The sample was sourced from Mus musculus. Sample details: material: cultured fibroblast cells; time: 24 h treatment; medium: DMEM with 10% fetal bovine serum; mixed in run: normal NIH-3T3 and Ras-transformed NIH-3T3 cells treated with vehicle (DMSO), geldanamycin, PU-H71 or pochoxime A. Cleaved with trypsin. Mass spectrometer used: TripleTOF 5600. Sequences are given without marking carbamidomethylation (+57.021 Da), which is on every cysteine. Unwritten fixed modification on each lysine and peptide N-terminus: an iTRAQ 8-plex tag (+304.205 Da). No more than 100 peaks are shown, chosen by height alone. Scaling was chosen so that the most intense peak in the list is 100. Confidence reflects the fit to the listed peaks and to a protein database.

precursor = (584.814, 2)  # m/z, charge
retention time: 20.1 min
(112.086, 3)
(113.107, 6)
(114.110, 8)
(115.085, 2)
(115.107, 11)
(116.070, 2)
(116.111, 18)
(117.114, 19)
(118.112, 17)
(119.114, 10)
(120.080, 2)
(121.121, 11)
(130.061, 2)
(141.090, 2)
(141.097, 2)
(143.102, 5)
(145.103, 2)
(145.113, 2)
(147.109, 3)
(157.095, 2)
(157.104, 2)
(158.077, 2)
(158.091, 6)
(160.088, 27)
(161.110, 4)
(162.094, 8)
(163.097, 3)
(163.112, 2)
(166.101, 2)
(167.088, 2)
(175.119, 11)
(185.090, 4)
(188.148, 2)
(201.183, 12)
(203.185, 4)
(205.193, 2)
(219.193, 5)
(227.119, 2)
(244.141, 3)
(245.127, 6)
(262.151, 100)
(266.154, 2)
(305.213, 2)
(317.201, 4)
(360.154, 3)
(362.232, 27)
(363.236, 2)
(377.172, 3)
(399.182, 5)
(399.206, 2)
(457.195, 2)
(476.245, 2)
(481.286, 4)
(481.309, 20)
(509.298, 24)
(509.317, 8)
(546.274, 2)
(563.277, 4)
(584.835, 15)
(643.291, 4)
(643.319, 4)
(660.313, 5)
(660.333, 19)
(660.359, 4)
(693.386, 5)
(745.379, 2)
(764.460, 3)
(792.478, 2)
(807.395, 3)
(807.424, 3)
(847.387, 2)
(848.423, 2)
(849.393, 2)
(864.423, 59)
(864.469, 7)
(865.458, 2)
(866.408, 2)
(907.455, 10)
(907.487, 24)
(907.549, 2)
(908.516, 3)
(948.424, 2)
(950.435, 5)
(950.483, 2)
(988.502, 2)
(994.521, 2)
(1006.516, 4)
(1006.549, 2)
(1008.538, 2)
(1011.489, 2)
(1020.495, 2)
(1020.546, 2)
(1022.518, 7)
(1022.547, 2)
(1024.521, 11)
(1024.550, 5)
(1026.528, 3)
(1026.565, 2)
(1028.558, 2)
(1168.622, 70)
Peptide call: GFPSVDSR (99%)
Formula: C44[13C]7H81N14[15N]O16
Monoisotopic mass: 1167.6191 Da
Bond coverage: 7 of 7
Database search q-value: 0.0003
Protein's organism: Mus musculus
Order not fixed by the main ion series: none
Annotation:
  112.086 imm. R-NH3
  113.107 tag reporter
  114.110 tag reporter
  115.107 tag reporter
  116.111 tag reporter
  117.114 tag reporter
  118.112 tag reporter
  119.114 tag reporter
  121.121 tag reporter
  158.091 y1-NH3
  175.119 y1
  185.090 int. PS
  244.141 y2-H2O
  245.127 y2-NH3
  262.151 y2
  305.213 whole tag
  360.154 y3-NH3
  362.232 b1
  363.236 b1 isotope
  377.172 y3
  476.245 y4
  481.309 a2
  509.298 b2
  563.277 y5
  643.291 y6-NH3
  660.333 y6
  693.386 b4
  807.395 y7
  907.487 b6
  994.521 b7
  1168.622 precursor